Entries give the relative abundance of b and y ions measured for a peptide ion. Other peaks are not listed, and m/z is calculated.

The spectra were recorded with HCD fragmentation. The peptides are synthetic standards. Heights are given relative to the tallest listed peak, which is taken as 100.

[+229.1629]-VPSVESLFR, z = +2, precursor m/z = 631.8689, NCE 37
175.119 34.0 "y1"
322.187 4.0 "y2"
329.239 95.0 "b1"
435.271 3.0 "y3"
467.753 3.0 "y8(2+)"
513.323 5.0 "b3"
522.303 23.0 "y4"
612.392 9.0 "b4"
651.346 3.0 "y5"
741.434 12.0 "b5"
750.414 3.0 "y6"
828.466 15.0 "b6"
837.446 6.0 "y7"
934.499 100.0 "y8"
941.551 7.0 "b7"
1088.619 4.0 "b8"

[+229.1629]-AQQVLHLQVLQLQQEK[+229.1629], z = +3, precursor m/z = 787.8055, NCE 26
376.276 20.9 "y1"
381.221 1.5 "y4(2+)"
453.772 46.3 "b6(2+)"
501.793 3.0 "y6(2+)"
505.318 22.4 "y2"
510.314 31.3 "b7(2+)"
557.324 3.0 "b3"
558.335 3.0 "y7(2+)"
574.343 85.1 "b8(2+)"
623.877 100.0 "b9(2+)"
633.377 34.3 "y3"
656.393 7.5 "b4"
671.898 3.0 "y9(2+)"
680.419 64.2 "b10(2+)"
728.440 3.0 "y10(2+)"
744.448 89.6 "b11(2+)"
761.435 47.8 "y4"
769.477 17.9 "b5"
796.970 6.0 "y11(2+)"
800.990 46.3 "b12(2+)"
865.020 25.4 "b13(2+)"
874.520 34.3 "y5"
906.536 9.0 "b6"
929.049 11.9 "b14(2+)"
993.570 9.0 "b15(2+)"
1002.578 25.4 "y6"
1019.620 4.5 "b7"
1115.662 20.9 "y7"
1147.678 1.5 "b8"
1214.731 9.0 "y8"
1246.747 3.0 "b9"
1342.789 7.5 "y9"
1359.831 1.5 "b10"
1455.873 3.0 "y10"

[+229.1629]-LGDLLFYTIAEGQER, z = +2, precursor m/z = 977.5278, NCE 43
175.119 32.0 "y1"
304.162 4.0 "y2"
343.254 15.0 "b1"
400.276 9.0 "b2"
432.220 2.0 "y3"
489.242 33.0 "y4"
515.303 100.0 "b3"
618.284 3.0 "y5"
628.387 31.0 "b4"
689.321 6.0 "y6"
741.471 37.0 "b5"
802.405 5.0 "y7"
888.539 23.0 "b6"
903.453 7.0 "y8"
1051.603 8.0 "b7"
1066.516 7.0 "y9"
1152.650 4.0 "b8"
1213.585 8.0 "y10"
1326.669 6.0 "y11"
1439.753 10.0 "y12"
1611.801 2.0 "y14"

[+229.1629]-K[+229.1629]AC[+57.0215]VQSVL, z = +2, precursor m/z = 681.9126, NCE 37
132.102 2.0 "y1"
231.170 3.0 "y2"
459.286 22.0 "b4(2+)"
523.315 91.0 "b5(2+)"
545.329 2.0 "y5"
566.831 100.0 "b6(2+)"
587.428 5.0 "b1"
616.365 21.0 "b7(2+)"
658.465 2.0 "b2"
818.496 5.0 "b3"
917.564 5.0 "b4"
1045.623 6.0 "b5"
1132.655 4.0 "b6"

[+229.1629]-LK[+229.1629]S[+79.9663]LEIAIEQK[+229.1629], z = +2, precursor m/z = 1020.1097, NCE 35
343.254 37.0 "b1"
376.276 100.0 "y1"
504.334 86.0 "y2"
633.377 72.0 "y3"
647.383 5.0 "b7(2+)"
700.512 60.0 "b2"
746.461 29.0 "y4"
817.498 51.0 "y5"
832.475 25.0 "b10(2+)"
930.582 45.0 "y6"
1059.625 26.0 "y7"
1109.637 11.0 "b5"
1172.709 41.0 "y8"
1222.721 8.0 "b6"
1293.758 7.0 "b7"
1339.707 5.0 "y9"
1406.842 8.0 "b8"

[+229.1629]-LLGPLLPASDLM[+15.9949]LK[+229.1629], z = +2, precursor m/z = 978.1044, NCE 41
343.254 100.0 "b1"
376.276 36.0 "y1"
456.338 55.0 "b2"
489.360 23.0 "y2"
513.360 53.0 "b3"
610.413 10.0 "b4"
636.395 2.0 "y3"
723.497 58.0 "b5"
749.479 3.0 "y4"
836.581 36.0 "b6"
1004.671 2.0 "b8"
1119.628 4.0 "y8"
1206.729 7.0 "b10"
1319.814 1.0 "b11"

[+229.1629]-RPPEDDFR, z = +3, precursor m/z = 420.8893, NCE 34
175.119 14.0 "y1"
193.639 3.0 "b1(2+)"
322.187 90.0 "y2"
355.213 5.0 "b4(2+)"
386.271 3.0 "b1"
389.672 2.0 "y6(2+)"
412.727 35.0 "b5(2+)"
437.214 9.0 "y3"
438.198 4.0 "y7(2+)"
470.240 100.0 "b6(2+)"
543.775 5.0 "b7(2+)"
552.241 10.0 "y4"
681.284 6.0 "y5"
778.337 6.0 "y6"
875.389 6.0 "y7"

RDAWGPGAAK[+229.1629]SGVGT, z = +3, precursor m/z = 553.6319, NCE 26
120.066 11.0 "y1"
177.087 19.0 "y2"
333.177 2.0 "y4"
370.677 14.0 "b7(2+)"
406.196 23.0 "b8(2+)"
420.209 7.0 "y5"
424.756 2.0 "y7(2+)"
441.714 10.0 "b9(2+)"
529.252 9.0 "b4"
537.311 11.0 "y10(2+)"
565.822 7.0 "y11(2+)"
586.273 24.0 "b5"
620.343 88.0 "b10(2+)"
663.859 39.0 "b11(2+)"
692.370 98.0 "b12(2+)"
740.347 15.0 "b7"
741.904 100.0 "b13(2+)"
770.415 18.0 "b14(2+)"
777.467 8.0 "y6"
811.385 8.0 "b8"
848.504 10.0 "y7"
976.562 3.0 "y9"

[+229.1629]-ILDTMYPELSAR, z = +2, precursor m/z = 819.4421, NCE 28
175.119 16.0 "y1"
333.188 5.0 "y3"
343.254 45.0 "b1"
446.272 34.0 "y4"
456.338 23.0 "b2"
571.365 100.0 "b3"
672.367 17.0 "y6"
803.453 24.0 "b5"
835.431 17.0 "y7"
966.517 50.0 "b6"
1067.519 85.0 "y9"
1182.546 28.0 "y10"
1192.612 24.0 "b8"
1295.630 44.0 "y11"
1392.728 5.0 "b10"
1463.765 5.0 "b11"

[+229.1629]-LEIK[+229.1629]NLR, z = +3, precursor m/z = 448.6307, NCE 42
175.119 100.0 "y1"
288.203 12.0 "y2"
343.254 37.0 "b1"
380.256 3.0 "y4(2+)"
402.246 9.0 "y3"
436.798 19.0 "y5(2+)"
471.823 58.0 "b4(2+)"
472.297 100.0 "b2"
501.319 18.0 "y6(2+)"
528.845 43.0 "b5(2+)"
585.381 40.0 "b3"
759.504 3.0 "y4"
1001.630 4.0 "y6"

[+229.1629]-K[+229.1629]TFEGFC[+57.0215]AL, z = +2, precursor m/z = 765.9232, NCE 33
132.102 2.0 "y1"
203.139 3.0 "y2"
363.170 9.0 "y3"
482.797 25.0 "b4(2+)"
511.308 15.0 "b5(2+)"
584.842 30.0 "b6(2+)"
587.428 6.0 "b1"
664.857 100.0 "b7(2+)"
688.476 2.0 "b2"
700.376 54.0 "b8(2+)"
835.544 2.0 "b3"
964.587 4.0 "b4"
1021.608 5.0 "b5"
1168.677 7.0 "b6"
1328.707 1.0 "b7"

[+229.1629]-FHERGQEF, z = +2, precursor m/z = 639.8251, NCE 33
166.086 7.0 "y1"
377.239 37.0 "b1"
400.224 47.0 "b4(2+)"
428.735 24.0 "b5(2+)"
492.764 24.0 "b6(2+)"
514.298 16.0 "b2"
557.286 100.0 "b7(2+)"
636.310 23.0 "y5"
643.340 33.0 "b3"
765.353 17.0 "y6"
902.411 39.0 "y7"

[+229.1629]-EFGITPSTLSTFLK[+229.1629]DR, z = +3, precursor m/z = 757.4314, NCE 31
175.119 100.0 "y1"
290.146 4.0 "y2"
324.206 3.0 "y3(2+)"
359.213 40.0 "b1"
380.748 4.0 "y4(2+)"
454.282 5.0 "y5(2+)"
504.806 6.0 "y6(2+)"
506.281 13.0 "b2"
548.322 7.0 "y7(2+)"
563.303 14.0 "b3"
604.864 6.0 "y8(2+)"
647.404 6.0 "y3"
655.388 6.0 "y9(2+)"
676.387 32.0 "b4"
698.904 1.0 "y10(2+)"
747.430 38.0 "y11(2+)"
760.488 5.0 "y4"
777.434 50.0 "b5"
797.954 19.0 "y12(2+)"
854.496 5.0 "y13(2+)"
874.487 3.0 "b6"
883.006 18.0 "y14(2+)"
907.556 8.0 "y5"
956.541 33.0 "y15(2+)"
961.519 5.0 "b7"
991.074 3.0 "b14(2+)"
1008.604 7.0 "y6"
1048.588 77.0 "b15(2+)"
1062.567 8.0 "b8"
1095.636 15.0 "y7"
1175.651 3.0 "b9"
1208.720 5.0 "y8"
1262.683 2.0 "b10"
1309.768 2.0 "y9"
1396.800 2.0 "y10"
1493.853 11.0 "y11"
1594.900 3.0 "y12"

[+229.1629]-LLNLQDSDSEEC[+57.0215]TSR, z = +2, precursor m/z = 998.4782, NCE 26
175.119 14.0 "y1"
262.151 5.0 "y2"
343.254 57.0 "b1"
363.199 6.0 "y3"
456.338 48.0 "b2"
523.229 27.0 "y4"
570.381 34.0 "b3"
652.272 25.0 "y5"
683.465 33.0 "b4"
811.524 26.0 "b5"
827.355 2.0 "y14(2+)"
868.346 100.0 "y7"
926.551 91.0 "b6"
1013.583 5.0 "b7"
1070.406 86.0 "y9"
1128.610 69.0 "b8"
1185.432 22.0 "y10"
1313.491 22.0 "y11"
1344.684 14.0 "b10"
1426.575 13.0 "y12"
1473.727 17.0 "b11"
1540.618 26.0 "y13"
1633.758 2.0 "b12"
1653.702 21.0 "y14"
1734.805 2.0 "b13"
1821.837 3.0 "b14"